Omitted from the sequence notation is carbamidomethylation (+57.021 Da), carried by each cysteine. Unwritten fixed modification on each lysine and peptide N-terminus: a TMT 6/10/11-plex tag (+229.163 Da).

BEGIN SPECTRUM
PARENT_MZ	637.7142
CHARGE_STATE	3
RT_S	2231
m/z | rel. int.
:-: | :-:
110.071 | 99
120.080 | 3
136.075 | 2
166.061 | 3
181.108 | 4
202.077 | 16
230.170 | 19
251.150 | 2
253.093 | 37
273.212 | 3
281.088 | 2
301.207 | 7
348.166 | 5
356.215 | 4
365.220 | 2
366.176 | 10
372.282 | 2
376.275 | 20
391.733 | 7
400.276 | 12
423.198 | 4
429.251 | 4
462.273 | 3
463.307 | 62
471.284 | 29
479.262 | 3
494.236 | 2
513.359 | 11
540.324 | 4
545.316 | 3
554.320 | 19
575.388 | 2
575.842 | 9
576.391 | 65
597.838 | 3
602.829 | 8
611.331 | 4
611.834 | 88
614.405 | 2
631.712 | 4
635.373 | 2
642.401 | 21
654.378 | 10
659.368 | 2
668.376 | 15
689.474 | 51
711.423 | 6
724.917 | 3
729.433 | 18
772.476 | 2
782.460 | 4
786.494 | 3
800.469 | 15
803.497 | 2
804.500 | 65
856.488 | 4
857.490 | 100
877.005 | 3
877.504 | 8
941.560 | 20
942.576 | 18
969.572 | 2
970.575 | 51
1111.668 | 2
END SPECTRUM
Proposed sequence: AVLESAGIHDILSK
Estimated confidence: near certain
Calculated mass: 1910.1243 Da
Precursor error: -1.8 ppm
Bond coverage: 13 of 13
Precursor neutral mass: 1910.121 Da
Peak identities: 110.071 is imm(H) | 230.170 is whole tag | 251.150 is int(IH) | 253.093 is int(HD) | 273.212 is a1 | 301.207 is b1 | 366.176 is int(IHD) | 372.282 is a2 | 376.275 is y1 | 400.276 is b2 | 423.198 is int(GIHD) | 463.307 is y2 | 471.284 is y6++ | 479.262 is int(IHDI) | 513.359 is b3 | 545.316 is b9-H2O++ | 554.320 is b9++ | 576.391 is y3 | 602.829 is b10-H2O++ | 611.834 is b10++ | 614.405 is a4 | 631.712 is prec-H2O+++ | 635.373 is y10++ | 642.401 is b4 | 659.368 is b11-H2O++ | 668.376 is b11++ | 689.474 is y4 | 711.423 is b5-H2O | 724.917 is b12++ | 729.433 is b5 | 772.476 is a6 | 782.460 is b6-H2O | 786.494 is y5-H2O | 800.469 is b6 | 804.500 is y5 | 857.490 is b7 | 941.560 is y6 | 942.576 is a8 | 970.575 is b8 | 1111.668 is y8

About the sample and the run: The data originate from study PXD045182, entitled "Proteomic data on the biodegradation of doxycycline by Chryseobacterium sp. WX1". The sample derives from Chryseobacterium sp. P567. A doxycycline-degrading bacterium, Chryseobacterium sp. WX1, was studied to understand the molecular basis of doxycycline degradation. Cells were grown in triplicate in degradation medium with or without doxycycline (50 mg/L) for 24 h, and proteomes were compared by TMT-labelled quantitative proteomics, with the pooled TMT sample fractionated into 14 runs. Digestion was done with trypsin. These are HCD spectra acquired on Orbitrap Exploris 480.